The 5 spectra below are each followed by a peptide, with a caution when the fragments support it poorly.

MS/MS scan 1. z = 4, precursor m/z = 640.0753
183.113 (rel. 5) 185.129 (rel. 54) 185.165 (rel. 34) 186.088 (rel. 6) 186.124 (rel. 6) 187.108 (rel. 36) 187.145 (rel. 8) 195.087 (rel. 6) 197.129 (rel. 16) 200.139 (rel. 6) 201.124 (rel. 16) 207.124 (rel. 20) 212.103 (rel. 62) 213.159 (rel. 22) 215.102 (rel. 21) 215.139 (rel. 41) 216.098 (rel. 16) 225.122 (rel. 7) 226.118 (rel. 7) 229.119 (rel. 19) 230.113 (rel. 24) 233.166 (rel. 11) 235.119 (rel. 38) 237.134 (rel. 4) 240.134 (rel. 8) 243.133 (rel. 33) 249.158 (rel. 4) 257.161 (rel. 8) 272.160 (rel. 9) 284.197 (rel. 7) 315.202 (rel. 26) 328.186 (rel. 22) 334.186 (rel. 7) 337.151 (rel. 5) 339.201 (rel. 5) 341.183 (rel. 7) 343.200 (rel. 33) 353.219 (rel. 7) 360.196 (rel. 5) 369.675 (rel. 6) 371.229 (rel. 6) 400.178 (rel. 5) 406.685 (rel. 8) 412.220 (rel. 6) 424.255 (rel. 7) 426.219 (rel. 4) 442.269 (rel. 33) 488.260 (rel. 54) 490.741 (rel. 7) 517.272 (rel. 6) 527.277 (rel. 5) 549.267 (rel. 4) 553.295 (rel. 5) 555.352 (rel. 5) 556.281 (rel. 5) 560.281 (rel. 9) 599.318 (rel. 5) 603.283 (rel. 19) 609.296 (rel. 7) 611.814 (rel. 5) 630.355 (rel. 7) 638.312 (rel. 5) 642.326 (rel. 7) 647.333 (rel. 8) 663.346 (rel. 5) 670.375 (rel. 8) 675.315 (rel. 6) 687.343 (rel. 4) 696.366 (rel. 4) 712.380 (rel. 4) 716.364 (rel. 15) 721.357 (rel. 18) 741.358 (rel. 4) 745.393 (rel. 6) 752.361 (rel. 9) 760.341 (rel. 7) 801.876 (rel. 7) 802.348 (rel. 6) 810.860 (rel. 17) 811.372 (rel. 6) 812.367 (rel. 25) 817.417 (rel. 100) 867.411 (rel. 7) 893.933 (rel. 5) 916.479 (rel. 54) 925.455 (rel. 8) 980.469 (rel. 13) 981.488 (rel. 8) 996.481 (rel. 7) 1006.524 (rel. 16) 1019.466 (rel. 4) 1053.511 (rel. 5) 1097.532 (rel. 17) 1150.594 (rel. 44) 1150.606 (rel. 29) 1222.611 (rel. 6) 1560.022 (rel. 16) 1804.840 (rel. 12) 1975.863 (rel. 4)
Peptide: VDKEHELEIELAPHVTIDQGQR isolated at M+1
ID confidence: highly likely
Matched peaks:
187.11 → a2
215.10 → b2
315.20 → a3
334.19 → internal-PHV
343.20 → b3
360.20 → y3
369.68 → b6^2+
426.22 → b7^2+
488.26 → y4
490.74 → b8^2+
527.28 → y9^2+
603.28 → y5
609.30 → b5
663.35 → internal-PHVTID
716.36 → y6
817.42 → y7
916.48 → y8
980.47 → b8
1150.59 → y10
1222.61 → b10

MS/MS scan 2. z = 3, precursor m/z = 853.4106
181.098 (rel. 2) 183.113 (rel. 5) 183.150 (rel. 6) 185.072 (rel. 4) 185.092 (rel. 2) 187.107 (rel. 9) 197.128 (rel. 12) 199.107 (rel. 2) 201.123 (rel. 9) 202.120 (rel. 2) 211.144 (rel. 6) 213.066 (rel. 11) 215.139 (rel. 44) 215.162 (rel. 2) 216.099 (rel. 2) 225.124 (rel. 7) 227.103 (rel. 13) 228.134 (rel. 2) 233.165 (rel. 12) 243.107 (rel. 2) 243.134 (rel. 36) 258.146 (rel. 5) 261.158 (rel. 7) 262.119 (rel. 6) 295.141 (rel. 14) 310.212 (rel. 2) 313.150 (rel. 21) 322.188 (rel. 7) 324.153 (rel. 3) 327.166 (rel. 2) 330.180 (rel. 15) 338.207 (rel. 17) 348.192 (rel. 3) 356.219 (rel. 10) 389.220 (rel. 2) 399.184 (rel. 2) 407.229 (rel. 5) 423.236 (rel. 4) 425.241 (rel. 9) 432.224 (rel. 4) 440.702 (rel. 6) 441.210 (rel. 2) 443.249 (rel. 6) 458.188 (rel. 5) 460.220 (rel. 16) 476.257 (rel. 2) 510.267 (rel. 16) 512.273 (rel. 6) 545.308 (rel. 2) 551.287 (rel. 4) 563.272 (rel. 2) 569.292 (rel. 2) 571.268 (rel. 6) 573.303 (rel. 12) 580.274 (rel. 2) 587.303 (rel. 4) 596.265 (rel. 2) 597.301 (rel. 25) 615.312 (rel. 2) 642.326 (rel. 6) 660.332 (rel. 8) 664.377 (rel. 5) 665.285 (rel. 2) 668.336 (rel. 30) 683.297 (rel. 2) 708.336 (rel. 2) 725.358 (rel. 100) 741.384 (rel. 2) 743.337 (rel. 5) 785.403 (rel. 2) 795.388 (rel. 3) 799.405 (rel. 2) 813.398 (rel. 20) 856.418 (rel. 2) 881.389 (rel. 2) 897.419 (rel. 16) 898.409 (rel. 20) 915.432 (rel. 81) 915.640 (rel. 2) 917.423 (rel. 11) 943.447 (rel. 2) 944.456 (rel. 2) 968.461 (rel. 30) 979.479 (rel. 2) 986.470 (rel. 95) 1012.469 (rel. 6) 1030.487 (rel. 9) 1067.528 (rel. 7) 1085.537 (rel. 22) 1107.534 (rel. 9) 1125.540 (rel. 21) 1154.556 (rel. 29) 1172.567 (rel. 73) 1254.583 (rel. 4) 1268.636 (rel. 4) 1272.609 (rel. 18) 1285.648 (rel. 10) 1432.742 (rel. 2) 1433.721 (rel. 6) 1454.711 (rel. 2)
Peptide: no confident match

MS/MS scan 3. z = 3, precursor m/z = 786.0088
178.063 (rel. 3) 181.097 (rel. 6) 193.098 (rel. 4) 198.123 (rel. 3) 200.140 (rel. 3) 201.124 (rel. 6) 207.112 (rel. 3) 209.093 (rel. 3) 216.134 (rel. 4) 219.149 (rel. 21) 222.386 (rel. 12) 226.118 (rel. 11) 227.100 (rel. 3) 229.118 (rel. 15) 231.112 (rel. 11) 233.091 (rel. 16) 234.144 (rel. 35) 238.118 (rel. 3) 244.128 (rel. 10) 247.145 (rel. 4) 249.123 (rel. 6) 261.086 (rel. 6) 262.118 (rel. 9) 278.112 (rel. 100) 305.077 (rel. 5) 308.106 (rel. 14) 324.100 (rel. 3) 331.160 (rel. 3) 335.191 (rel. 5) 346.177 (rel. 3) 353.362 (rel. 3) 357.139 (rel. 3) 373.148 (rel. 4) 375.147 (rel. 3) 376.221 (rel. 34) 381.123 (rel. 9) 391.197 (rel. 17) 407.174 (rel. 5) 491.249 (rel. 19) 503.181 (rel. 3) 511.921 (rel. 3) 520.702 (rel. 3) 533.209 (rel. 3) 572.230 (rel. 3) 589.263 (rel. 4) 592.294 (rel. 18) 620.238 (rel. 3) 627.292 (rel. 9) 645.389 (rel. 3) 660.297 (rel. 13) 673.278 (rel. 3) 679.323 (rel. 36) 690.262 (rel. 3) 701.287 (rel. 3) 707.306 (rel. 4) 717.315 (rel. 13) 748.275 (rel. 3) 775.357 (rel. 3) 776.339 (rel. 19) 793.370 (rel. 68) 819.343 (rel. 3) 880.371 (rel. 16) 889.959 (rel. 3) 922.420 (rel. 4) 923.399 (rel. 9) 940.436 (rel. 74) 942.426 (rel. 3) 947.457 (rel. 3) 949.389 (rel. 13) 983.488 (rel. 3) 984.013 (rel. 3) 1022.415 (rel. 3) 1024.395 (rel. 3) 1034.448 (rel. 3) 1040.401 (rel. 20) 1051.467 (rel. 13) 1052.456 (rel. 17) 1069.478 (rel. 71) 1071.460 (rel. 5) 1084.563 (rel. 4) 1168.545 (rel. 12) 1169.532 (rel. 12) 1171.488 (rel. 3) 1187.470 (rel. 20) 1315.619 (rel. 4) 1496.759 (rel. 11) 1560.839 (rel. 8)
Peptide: DKSSGNAGYC[Carbamidomethyl]FVEFNSTDAASK isolated at M+1
ID confidence: almost certain
Matched peaks:
201.12 → internal-VE-CO
216.13 → a2
219.15 → internal-FV-CO
226.12 → b2-H2O
227.10 → b2-NH3
229.12 → internal-VE
234.14 → y2
244.13 → b2
247.15 → internal-FV
262.12 → internal-FN
308.11 → internal-C[Carbamidomethyl]F
324.10 → internal-YC[Carbamidomethyl]
331.16 → b3
375.15 → internal-STDA
376.22 → y4
381.12 → internal-GYC[Carbamidomethyl]
407.17 → internal-C[Carbamidomethyl]FV
491.25 → y5
520.70 → b10^2+
572.23 → b6-NH3
589.26 → b6
592.29 → y6
660.30 → b7
679.32 → y7
717.32 → b8
775.36 → y8-H2O
776.34 → y8-NH3
793.37 → y8
880.37 → b9
922.42 → y9-H2O
923.40 → y9-NH3
940.44 → y9
1022.42 → b10-H2O
1040.40 → b10
1051.47 → y10-H2O
1052.46 → y10-NH3
1069.48 → y10
1168.55 → y11
1187.47 → b11
1315.62 → y12

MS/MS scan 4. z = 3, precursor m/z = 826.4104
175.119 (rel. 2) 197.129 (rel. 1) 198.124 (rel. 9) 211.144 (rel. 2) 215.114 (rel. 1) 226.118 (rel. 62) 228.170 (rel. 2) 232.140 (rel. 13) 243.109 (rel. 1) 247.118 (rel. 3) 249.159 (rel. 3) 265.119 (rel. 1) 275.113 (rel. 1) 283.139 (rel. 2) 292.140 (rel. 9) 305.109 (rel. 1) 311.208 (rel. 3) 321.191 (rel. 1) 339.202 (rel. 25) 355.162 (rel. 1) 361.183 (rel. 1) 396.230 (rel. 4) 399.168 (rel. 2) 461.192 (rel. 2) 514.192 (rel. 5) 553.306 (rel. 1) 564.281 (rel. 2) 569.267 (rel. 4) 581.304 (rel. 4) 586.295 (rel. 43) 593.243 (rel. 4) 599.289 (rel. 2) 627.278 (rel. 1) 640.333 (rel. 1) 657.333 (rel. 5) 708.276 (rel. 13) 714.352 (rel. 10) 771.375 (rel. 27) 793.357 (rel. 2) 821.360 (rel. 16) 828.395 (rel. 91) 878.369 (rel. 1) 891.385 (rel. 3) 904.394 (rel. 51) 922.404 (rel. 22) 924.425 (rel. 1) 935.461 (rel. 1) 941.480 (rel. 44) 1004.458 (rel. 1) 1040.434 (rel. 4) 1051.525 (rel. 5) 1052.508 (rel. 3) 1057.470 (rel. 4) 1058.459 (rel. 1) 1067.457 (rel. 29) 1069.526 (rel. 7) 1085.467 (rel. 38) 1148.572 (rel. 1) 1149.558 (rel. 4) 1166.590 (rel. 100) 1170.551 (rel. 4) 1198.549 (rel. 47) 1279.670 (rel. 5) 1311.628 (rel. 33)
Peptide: H[Carbamidomethyl]PWDDITYILPQLGGGAPGAEGR
ID confidence: less likely
Next best: [Carbamidomethyl]-HPWDDITYILPQLGGGAPGAEGR - less likely
The peaks do not settle the modification site.
Matched peaks (first sequence):
175.12 → y1
198.12 → internal-PQ-CO
211.14 → internal-LP
215.11 → y2-NH3
226.12 → internal-PQ
232.14 → y2
243.11 → internal-GGGA
265.12 → internal-TY
283.14 → internal-GGAP
292.14 → b2
339.20 → internal-LPQ
355.16 → internal-PGAE
361.18 → y3
399.17 → internal-PWD
514.19 → internal-PWDD
569.27 → y6-NH3
586.30 → y6
593.24 → b4
627.28 → internal-PWDDI
640.33 → y14^2+
657.33 → y7
708.28 → b5
714.35 → y8
771.38 → y9
793.36 → a6
821.36 → b6
828.40 → y10
904.39 → b7-H2O
922.40 → b7
941.48 → y11
1051.53 → y12-H2O
1052.51 → y12-NH3
1057.47 → a8
1067.46 → b8-H2O
1069.53 → y12
1085.47 → b8
1148.57 → y13-H2O
1149.56 → y13-NH3
1166.59 → y13
1170.55 → a9
1198.55 → b9
1279.67 → y14
1311.63 → b10

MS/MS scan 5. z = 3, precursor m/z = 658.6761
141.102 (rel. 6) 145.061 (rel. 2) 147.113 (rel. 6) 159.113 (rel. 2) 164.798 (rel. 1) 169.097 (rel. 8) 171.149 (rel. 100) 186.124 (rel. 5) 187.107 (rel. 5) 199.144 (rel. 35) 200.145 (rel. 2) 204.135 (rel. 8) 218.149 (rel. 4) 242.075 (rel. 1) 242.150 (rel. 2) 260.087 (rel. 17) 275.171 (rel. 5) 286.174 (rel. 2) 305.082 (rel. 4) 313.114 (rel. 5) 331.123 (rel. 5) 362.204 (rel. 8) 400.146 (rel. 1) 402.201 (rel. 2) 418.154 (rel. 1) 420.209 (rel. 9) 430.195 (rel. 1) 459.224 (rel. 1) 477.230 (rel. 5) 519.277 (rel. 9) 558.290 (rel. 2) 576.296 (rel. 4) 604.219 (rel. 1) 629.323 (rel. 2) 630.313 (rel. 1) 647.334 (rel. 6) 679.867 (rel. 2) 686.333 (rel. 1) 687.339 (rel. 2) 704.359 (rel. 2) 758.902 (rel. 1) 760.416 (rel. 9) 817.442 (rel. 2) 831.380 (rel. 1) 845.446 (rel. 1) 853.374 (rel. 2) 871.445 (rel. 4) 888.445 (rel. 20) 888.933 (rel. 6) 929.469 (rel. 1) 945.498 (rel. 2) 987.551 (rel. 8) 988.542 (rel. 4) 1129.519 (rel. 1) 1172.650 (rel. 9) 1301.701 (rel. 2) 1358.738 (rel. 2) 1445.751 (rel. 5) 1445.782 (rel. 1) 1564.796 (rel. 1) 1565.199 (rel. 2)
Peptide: VVSGDASGEKVQLQVDSAK[Carbamidomethyl]
ID confidence: about even
Next best: VVSGDASGEK[Carbamidomethyl]VQLQVDSAK - less likely
The peaks do not settle the modification site.
Matched peaks (first sequence):
145.06 → internal-SG
171.15 → a2
186.12 → y1-H2O
187.11 → y1-NH3
199.14 → b2
204.14 → y1
242.08 → internal-SGD-H2O
242.15 → internal-QL
260.09 → internal-SGD
275.17 → y2
286.17 → b3
331.12 → internal-SGDA
362.20 → y3
402.20 → internal-SGEK
430.20 → internal-QVDS
459.22 → y4-H2O
477.23 → y4
558.29 → y5-H2O
576.30 → y5
679.87 → y12^2+
687.34 → y6-NH3
704.36 → y6
758.90 → y14^2+
817.44 → y7
888.45 → y17^2+
929.47 → y18-NH3^2+
945.50 → y8
1172.65 → y10
1301.70 → y11
1358.74 → y12
1445.75 → y13

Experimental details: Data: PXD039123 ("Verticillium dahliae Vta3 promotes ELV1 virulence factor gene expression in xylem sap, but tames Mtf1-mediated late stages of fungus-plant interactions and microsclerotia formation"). The sample originates from Verticillium dahliae JR2. The study examines how the transcription factor Vta3 of the tomato wilt fungus Verticillium dahliae controls virulence genes and the regulator Mtf1. For proteomics, GFP-Trap pull-downs from the wild type, a free-GFP strain and a Vta3-GFP strain tested whether Mtf1 co-purifies with Vta3. Mycelium grown 5 days in potato dextrose medium; protein extraction, GFP-Trap agarose pull-down, chloroform-methanol extraction, trypsin digest with RapiGest, StageTip cleanup; nanoLC-MS/MS on Q Exactive HF (HCD), MaxQuant/Perseus label-free analysis. The enzyme used for digestion was trypsin. The data come from Q Exactive HF. Peaks come from MaxQuant's processed lists, in which most multiply charged fragments are given as 1+.